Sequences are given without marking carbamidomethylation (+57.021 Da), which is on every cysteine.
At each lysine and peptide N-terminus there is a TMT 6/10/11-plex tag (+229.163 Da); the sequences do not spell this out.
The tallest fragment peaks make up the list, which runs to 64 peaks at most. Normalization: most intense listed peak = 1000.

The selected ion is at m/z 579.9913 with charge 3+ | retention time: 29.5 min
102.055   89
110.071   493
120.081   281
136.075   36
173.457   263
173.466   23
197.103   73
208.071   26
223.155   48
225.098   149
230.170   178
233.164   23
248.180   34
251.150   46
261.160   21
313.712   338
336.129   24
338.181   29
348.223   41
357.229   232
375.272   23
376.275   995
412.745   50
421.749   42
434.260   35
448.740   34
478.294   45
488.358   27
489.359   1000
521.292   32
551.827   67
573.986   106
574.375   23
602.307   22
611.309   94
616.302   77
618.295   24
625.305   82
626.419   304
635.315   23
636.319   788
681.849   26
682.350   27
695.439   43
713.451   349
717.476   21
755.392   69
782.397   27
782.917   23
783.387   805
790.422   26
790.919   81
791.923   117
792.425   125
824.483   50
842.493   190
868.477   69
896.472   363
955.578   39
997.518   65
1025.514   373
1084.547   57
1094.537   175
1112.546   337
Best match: GFSDFLESHIK, very strong, 99%
Mods: only the fixed ones
Precursor mass error: +1.0 ppm
Share of listed intensity explained: 89%
Cleavages seen: 9 of 10
From protein: Protein disulfide-isomerase-like protein of the testis (PDILT, Q8N807)
Location: 484-494
Taxon: Homo sapiens
Fragment matches:
376.275 → y1
489.359 → y2
626.419 → y3
313.712 → y3++
713.451 → y4
357.229 → y4++
842.493 → y5
421.749 → y5++
955.578 → y6
478.294 → y6++
551.827 → y7++
434.260 → b2
521.292 → b3
636.319 → b4
783.387 → b5
896.472 → b6
1025.514 → b7
1112.546 → b8
625.305 → b9++
681.849 → b10++
695.439 → y4-H2O
348.223 → y4-H2O++
824.483 → y5-H2O
412.745 → y5-H2O++
1094.537 → b8-H2O
616.302 → b9-H2O++
755.392 → a5
868.477 → a6
997.518 → a7
1084.547 → a8
573.986 → p-H2O+++
197.103 → internal-SH-CO
223.155 → internal-HI-CO
225.098 → internal-SH
233.164 → internal-FL-CO
251.150 → internal-HI
261.160 → internal-FL
338.181 → internal-SHI
102.055 → imm E
110.071 → imm H
120.081 → imm F
230.170 → intact tag
682.350 → b10++ isotope

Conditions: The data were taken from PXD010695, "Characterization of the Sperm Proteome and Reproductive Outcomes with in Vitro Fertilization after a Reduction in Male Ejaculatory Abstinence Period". Taxon: Homo sapiens. Experimental condition: material: sperm from semen; clinical group: normal. The sample was digested using trypsin. Instrument: Orbitrap Fusion; fragmentation: HCD.